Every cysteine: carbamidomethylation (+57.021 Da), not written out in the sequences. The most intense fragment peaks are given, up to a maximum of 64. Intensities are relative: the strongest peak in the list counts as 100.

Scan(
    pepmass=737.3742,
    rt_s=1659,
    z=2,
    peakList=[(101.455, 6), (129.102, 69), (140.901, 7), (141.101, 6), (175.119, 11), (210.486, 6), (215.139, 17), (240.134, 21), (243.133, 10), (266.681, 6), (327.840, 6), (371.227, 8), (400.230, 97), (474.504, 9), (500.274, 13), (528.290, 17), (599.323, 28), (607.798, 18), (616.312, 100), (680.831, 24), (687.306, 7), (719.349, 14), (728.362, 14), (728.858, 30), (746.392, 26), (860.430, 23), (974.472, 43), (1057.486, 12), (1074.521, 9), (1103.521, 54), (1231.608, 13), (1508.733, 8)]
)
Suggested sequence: IEKENNFAQPGAR
Chance of being right: 99%
PTMs: none
Intensity explained: 77%
Bonds covered: 10 of 12
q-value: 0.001
Neutral mass: 1472.734 Da
Peak annotations: y1 = 175.119, a2 = 215.139, b2 = 243.133, b3 = 371.227, y4 = 400.230, b4 = 500.274, y5 = 528.290, y6 = 599.323, y11-NH3++ = 607.798, y11++ = 616.312, y12++ = 680.831, b6 = 728.362, precursor-NH3++ = 728.858, y7 = 746.392, y8 = 860.430, y9 = 974.472, b9-NH3 = 1057.486, b9 = 1074.521, y10 = 1103.521, y11 = 1231.608

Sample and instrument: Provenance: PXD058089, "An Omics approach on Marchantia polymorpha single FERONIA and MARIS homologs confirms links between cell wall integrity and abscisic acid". Organism of origin: Marchantia polymorpha. Sample conditions: run type: fraction series; material: thallus with rhizoids; pooled conditions: Tak-1, Tak-2, Mpfer-1, Mpmri-1; extract: strong cation exchange fractionation; fraction: SCX fraction 8. Digestion was done with trypsin. Which instrument and fragmentation? Q Exactive Plus and HCD.